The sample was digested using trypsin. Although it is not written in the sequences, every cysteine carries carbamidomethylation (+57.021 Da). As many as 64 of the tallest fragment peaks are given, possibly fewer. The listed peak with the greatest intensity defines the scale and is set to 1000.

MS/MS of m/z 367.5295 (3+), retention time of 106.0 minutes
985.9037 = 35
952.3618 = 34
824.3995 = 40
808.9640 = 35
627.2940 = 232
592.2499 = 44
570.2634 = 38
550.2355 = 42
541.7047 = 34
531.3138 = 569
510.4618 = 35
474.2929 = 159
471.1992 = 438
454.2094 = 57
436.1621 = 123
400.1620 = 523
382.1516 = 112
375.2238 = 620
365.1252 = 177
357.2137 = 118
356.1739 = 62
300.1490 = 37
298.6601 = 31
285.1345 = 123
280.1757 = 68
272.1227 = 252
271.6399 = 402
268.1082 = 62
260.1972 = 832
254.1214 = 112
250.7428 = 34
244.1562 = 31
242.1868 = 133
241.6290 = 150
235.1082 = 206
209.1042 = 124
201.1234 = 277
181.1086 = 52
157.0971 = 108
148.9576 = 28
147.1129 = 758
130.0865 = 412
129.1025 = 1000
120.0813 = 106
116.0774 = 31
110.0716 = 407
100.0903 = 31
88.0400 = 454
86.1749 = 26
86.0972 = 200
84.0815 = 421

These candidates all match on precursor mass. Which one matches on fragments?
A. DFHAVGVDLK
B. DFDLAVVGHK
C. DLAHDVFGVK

A - DFHAVGVDLK. Matched fragment ions of the b and y series: 9 for A, 1 for B and 1 for C.

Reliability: near certain, 99%
Interpreted peaks:
84.0815 immonium K-NH3
86.0972 immonium L/I
88.0400 a1
110.0716 immonium H
120.0813 immonium F
129.1025 y1-H2O
130.0865 y1-NH3
147.1129 y1
157.0971 int VG
181.1086 int HA-CO
209.1042 int HA
235.1082 a2
242.1868 y2-H2O
260.1972 y2
272.1227 int GVD
285.1345 int FH
356.1739 int FHA
357.2137 y3-H2O
375.2238 y3
382.1516 b3-H2O
400.1620 b3
471.1992 b4
474.2929 y4
531.3138 y5
570.2634 b5
627.2940 b6